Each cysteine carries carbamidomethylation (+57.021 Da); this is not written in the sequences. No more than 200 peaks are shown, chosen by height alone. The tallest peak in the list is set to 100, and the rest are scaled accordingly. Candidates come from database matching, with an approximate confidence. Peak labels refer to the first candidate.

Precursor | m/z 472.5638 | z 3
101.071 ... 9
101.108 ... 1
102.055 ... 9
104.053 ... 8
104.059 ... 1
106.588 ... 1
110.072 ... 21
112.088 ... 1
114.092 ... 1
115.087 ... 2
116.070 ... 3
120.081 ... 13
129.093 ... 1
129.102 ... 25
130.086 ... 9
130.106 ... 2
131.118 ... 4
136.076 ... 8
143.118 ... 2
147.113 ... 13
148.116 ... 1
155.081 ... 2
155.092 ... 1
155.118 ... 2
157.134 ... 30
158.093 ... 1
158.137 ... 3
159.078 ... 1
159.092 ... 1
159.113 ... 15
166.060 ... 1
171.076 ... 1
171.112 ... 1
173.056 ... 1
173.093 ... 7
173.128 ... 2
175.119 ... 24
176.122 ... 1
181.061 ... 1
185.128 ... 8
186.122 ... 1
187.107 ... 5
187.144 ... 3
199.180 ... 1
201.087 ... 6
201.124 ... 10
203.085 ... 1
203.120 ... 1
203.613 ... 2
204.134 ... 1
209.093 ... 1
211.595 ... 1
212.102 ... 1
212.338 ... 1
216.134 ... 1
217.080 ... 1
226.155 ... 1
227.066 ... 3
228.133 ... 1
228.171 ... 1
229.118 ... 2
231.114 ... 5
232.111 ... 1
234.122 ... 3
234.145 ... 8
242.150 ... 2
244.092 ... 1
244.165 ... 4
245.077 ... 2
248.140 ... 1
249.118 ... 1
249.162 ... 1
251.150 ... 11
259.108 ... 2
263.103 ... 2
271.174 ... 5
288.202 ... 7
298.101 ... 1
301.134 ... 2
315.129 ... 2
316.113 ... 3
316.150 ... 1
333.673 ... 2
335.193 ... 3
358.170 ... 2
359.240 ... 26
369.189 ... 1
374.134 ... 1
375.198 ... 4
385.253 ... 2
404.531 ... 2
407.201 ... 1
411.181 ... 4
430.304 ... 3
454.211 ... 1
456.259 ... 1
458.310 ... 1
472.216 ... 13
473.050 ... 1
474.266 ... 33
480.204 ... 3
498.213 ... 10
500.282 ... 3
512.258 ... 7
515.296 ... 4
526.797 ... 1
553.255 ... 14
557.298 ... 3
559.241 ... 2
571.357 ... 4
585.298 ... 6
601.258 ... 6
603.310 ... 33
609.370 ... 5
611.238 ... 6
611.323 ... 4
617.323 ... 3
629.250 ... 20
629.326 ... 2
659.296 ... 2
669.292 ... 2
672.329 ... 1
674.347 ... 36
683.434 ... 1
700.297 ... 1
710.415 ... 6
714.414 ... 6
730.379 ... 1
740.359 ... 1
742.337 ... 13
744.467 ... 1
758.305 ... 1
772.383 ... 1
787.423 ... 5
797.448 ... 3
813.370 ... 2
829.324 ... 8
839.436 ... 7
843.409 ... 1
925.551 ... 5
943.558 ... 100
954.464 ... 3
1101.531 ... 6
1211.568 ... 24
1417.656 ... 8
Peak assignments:
* 175.119 = y1
* 288.202 = y2
* 359.240 = y3
* 474.266 = y4
* 603.310 = y5
* 674.347 = y6
* 787.423 = y7
* 251.150 = b2
* 411.181 = b3
* 498.213 = b4
* 629.250 = b5
* 315.129 = b5^2
* 742.337 = b6
* 813.370 = b7
* 158.093 = y1-17
* 271.174 = y2-17
* 456.259 = y4-18
* 585.298 = y5-18
* 480.204 = b4-18
* 611.238 = b5-18
* 601.258 = a5
* 298.101 = int AED-18
* 316.113 = int AED
* 102.055 = imm. E
* 104.053 = imm. M
* 110.072 = imm. H
* 112.088 = imm. R-17
* 176.122 = y1 M+1
Assignment: LHCSMLAEDAIR, near certain
Molecular formula: C58H98N18O19S2
Matched intensity: 36%
Bond coverage: 10 of 11
Measured neutral mass: 1414.670 Da

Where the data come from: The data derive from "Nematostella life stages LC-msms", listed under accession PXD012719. The sample originates from Nematostella vectensis. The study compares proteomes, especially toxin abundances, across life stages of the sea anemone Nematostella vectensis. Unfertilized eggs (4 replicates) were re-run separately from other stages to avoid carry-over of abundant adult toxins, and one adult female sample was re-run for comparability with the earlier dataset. The digesting enzyme was trypsin. The measurements were made on Q Exactive. These are deconvoluted peaks, so an ion of higher charge, the precursor included, can appear at its 1+ m/z.